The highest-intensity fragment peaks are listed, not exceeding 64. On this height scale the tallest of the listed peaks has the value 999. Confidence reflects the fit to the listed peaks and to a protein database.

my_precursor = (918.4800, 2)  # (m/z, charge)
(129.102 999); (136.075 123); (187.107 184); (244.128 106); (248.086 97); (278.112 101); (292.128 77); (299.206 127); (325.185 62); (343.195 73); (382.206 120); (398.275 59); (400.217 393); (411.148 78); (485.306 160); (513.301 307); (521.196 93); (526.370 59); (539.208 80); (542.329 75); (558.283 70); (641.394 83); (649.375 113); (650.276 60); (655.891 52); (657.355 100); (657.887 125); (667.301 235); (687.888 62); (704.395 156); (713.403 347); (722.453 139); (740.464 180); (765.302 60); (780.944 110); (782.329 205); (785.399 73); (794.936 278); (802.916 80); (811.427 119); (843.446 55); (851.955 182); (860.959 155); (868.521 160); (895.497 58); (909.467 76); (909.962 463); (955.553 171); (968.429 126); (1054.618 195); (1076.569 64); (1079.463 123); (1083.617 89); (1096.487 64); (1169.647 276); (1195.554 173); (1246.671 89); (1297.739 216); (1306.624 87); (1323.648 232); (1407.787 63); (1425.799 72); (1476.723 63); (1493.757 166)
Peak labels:
y2+	248.086
y3+	411.148
y4+	539.208
y5+	667.301
y6+	782.329
y8+	968.429
y9+	1096.487
y10+	1195.554
y11+	1323.648
y13+	1493.757
y14++	811.427
y15++	860.959
b3+	343.195
b4+	400.217
b5+	513.301
b6+	641.394
b7+	740.464
b8+	868.521
b9+	955.553
b10+	1054.618
b11+	1169.647
b12+	1297.739
b12++	649.375
b13+	1425.799
b13++	713.403
b14++	794.936
b15++	851.955
y4-H2O+	521.196
y5-NH3+	650.276
y6-NH3+	765.302
y9-NH3+	1079.463
y11-NH3+	1306.624
y13-NH3+	1476.723
y14-NH3++	802.916
b3-H2O+	325.185
b4-H2O+	382.206
b7-H2O+	722.453
b13-H2O+	1407.787
b13-H2O++	704.395
b15-NH3++	843.446
a2+	187.107
a5+	485.306
precursor-H2O++	909.467
precursor-NH3++	909.962
DK internal	244.128
YN internal	278.112
QY internal	292.128
KGI internal	299.206
VKGI internal	398.275
immonium Y	136.075
Putative IDs:
1) DVKGIKVQSVDKQYND | near certain, 99%
Calculated monoisotopic mass: 1834.9425 Da; Intensity explained: 79%; Cleavages seen: 15 of 15; Protein: Laminin subunit alpha-4 (LAMA4, Q16363); Location: 1294-1309; Protein's organism: Homo sapiens; Precursor neutral mass: 1834.945 Da; Order taken from the database: none

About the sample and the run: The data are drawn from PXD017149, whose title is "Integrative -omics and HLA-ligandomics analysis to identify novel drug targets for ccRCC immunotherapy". Sampled organism(s): Homo sapiens. HLA class I (W6/32) and class II (Tü39, L243) peptide complexes immunoaffinity purified from tissue; peptides analysed by reversed-phase nanoLC-MS/MS on LTQ Orbitrap, five technical replicates per sample; Proteome Discoverer search, unspecific cleavage, 5% FDR. Sample conditions: material: tumor tissue; clinical group: clear cell renal cell carcinoma; extract: HLA class II peptides (Tü39 and L243 immunoprecipitation). Was there a digestion step? No, the peptides were measured without protease treatment. Fragmentation by HCD; spectra measured on LTQ Orbitrap.